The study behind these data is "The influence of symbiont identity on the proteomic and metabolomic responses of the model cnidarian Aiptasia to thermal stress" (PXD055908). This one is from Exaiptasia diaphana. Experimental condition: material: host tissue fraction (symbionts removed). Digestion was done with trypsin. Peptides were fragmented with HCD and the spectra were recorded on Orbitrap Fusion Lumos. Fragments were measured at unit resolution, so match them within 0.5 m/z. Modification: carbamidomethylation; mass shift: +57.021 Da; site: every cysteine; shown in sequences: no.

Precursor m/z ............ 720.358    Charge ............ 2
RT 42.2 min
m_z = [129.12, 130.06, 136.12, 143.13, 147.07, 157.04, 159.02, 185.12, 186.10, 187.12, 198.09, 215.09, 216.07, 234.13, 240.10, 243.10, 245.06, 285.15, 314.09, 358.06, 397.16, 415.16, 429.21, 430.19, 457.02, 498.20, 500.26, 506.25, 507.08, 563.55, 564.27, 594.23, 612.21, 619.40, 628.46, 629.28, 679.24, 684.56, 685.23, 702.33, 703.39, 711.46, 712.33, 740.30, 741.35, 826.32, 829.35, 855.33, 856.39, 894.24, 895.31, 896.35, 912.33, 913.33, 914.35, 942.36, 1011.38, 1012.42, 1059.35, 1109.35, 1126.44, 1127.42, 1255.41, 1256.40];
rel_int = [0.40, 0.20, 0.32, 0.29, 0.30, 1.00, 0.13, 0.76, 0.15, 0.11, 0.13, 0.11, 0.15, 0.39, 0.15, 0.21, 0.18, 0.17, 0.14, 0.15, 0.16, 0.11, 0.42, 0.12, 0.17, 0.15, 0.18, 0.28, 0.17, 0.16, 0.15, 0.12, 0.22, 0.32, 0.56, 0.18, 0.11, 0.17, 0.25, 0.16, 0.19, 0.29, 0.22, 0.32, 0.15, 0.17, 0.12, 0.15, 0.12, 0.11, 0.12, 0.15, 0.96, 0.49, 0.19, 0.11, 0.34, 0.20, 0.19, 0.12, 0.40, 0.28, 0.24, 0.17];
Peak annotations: y1+ 147.07 | y2+ 234.13 | y3+ 397.16 | y4+ 498.20 | y5+ 612.21 | y6+ 740.30 | y7+ 855.33 | y8+ 912.33 | y9+ 1011.38 | y9++ 506.25 | y10+ 1126.44 | y11+ 1255.41 | y11++ 628.46 | b2+ 185.12 | b3+ 314.09 | b4+ 429.21 | b9+ 942.36 | y1-H2O+ 129.12 | y2-H2O+ 216.07 | y5-H2O+ 594.23 | y8-NH3+ 895.31 | y11-H2O++ 619.40 | a2+ 157.04 | a5+ 500.26 | precursor-H2O++ 711.46 | imm. Y 136.12 | b4+ isotope 430.19 | y6+ isotope 741.35 | y8+ isotope 913.33 | y9+ isotope 1012.42 | y10+ isotope 1127.42 | y11+ isotope 1256.40
Best hit: ALEDVGDKNTYSK
Reliability: 99%
Mods: none | Matched intensity: 66% | Protein: Transferrin-like domain-containing protein (A0A913YRB0) | Position in protein: 715-727 | Observed mass: 1438.701 Da